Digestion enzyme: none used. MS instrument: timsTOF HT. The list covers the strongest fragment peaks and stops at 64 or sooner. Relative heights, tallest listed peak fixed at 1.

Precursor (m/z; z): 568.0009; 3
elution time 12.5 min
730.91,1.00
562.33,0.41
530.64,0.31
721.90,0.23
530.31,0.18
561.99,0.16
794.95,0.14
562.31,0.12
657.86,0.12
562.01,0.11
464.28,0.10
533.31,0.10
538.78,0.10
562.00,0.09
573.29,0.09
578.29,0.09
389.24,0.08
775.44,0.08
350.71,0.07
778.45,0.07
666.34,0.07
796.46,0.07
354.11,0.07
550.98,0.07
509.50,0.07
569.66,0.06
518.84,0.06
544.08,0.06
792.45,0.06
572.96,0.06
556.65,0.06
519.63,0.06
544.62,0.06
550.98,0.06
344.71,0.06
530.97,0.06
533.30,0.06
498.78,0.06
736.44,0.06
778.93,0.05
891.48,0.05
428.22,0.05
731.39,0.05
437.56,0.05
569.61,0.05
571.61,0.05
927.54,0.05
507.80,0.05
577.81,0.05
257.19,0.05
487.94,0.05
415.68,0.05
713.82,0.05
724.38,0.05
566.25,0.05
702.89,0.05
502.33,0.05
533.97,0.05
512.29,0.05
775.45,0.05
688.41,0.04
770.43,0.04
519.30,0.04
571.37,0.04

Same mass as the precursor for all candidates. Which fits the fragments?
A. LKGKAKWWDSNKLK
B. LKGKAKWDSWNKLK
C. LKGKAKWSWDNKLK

The peptide is LKGKAKWDSWNKLK (B). Ion types: b and y; matched: 7 for A, 12 for B and 7 for C.

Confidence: secure
Ions assigned: 344.71 y5²⁺, 464.28 b8²⁺, 498.78 b9-H2O²⁺, 502.33 y4, 530.31 y13³⁺, 530.64 y13³⁺ 13C, 538.78 y8²⁺, 561.99 p-H2O³⁺, 562.31 p-NH3³⁺, 657.86 b11²⁺, 688.41 y5, 721.90 b12²⁺, 730.91 y12²⁺, 775.45 y6, 778.45 b13²⁺, 794.95 y13²⁺, 927.54 b8